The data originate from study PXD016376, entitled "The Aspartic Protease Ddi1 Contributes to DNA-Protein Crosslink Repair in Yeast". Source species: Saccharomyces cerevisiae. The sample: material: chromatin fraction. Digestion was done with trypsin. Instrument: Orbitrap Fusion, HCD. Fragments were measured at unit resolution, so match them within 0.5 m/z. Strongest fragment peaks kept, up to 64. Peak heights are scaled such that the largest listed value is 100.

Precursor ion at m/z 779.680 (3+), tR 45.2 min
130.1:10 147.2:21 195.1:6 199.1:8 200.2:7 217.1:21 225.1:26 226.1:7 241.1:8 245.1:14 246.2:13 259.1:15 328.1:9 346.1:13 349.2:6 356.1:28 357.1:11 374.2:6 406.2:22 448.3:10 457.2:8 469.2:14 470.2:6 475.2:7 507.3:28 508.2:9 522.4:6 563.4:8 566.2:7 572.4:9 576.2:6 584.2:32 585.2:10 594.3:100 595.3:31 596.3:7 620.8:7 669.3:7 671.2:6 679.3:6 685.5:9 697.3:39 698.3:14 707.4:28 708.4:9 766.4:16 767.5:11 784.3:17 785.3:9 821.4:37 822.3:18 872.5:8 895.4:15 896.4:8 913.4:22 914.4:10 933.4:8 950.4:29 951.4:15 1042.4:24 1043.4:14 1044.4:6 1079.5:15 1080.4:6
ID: SHMLDLSEETDEENISTC(+57.02)VK, 99%
Theoretical neutral mass: 2336.0148 Da
Explained intensity: 80%
Bond coverage: 17 of 19
Protein match: Fructose-bisphosphate aldolase (FBA1, P14540)
Position in protein: 141-160
Species: Saccharomyces cerevisiae
Observed mass: 2336.018 Da
Termini: one end was not made by the enzyme
Order not fixed by the main ion series: S1-H2, C18-V19
Interpreted peaks: 147.2 [y1 +K] | 406.2 [y3 +C(+57.02)V] | 507.3 [y4 +T] | 594.3 [y5 +S] | 707.4 [y6 +I] | 821.4 [y7 +N] | 950.4 [y8 +E] | 1079.5 [y9 +E] | 225.1 [b2 +SH] | 356.1 [b3 +M] | 469.2 [b4 +L] | 584.2 [b5 +D] | 697.3 [b6 +L] | 349.2 [b6++] | 784.3 [b7 +S] | 913.4 [b8 +E] | 457.2 [b8++] | 1042.4 [b9 +E] | 572.4 [b10++ +T] | 872.5 [b15++] | 130.1 [y1-NH3] | 576.2 [y5-H2O] | 566.2 [b5-H2O] | 679.3 [b6-H2O] | 766.4 [b7-H2O] | 895.4 [b8-H2O] | 563.4 [b10-H2O++] | 620.8 [b11-H2O++] | 685.5 [b12-H2O++] | 328.1 [a3] | 669.3 [a6] | 470.2 [b4 isotope] | 508.2 [y4 isotope] | 585.2 [b5 isotope] | 595.3 [y5 isotope] | 698.3 [b6 isotope] | 708.4 [y6 isotope] | 785.3 [b7 isotope] | 822.3 [y7 isotope] | 896.4 [b8-H2O isotope] | 914.4 [b8 isotope] | 951.4 [y8 isotope] | 1043.4 [b9 isotope] | 1080.4 [y9 isotope]